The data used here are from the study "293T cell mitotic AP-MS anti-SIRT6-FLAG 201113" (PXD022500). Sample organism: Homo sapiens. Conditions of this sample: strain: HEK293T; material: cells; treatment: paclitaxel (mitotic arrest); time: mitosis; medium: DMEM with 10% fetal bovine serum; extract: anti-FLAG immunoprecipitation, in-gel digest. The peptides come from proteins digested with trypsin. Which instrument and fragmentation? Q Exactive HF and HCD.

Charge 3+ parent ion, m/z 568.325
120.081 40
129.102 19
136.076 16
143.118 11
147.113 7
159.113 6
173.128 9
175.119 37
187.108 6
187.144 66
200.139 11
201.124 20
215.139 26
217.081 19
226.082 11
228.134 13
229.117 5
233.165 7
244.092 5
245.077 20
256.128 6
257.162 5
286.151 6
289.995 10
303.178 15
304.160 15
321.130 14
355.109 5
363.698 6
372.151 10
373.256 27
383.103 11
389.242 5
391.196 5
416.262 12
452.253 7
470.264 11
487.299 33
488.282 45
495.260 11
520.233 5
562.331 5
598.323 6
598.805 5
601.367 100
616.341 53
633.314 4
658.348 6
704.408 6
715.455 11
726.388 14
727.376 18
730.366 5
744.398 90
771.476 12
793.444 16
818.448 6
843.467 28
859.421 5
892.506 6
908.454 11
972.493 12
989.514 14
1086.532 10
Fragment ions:
ion	m/z
y_1 +R	175.119
y_3 +VV	373.256
y_4 +D	488.282
y_5 +L	601.367
y_7 +GI	771.476
b_5	562.331
b_7 +AA	704.408
b_8 +N	818.448
b_10 +NG	989.514
b_10++	495.260
y_2-NH3	257.162
b_10-NH3	972.493
Proposed sequence: TPLHLAANNGILDVVR [99%]
Chemical formula: C75H127N23O22 | Calculated monoisotopic mass: 1701.9526 Da | Explained intensity: 26% | From protein: Death-associated protein kinase 1 (DAPK1, P53355) | Location: 612-627 | Organism: Homo sapiens | Residues whose order the peaks leave open: T1-L5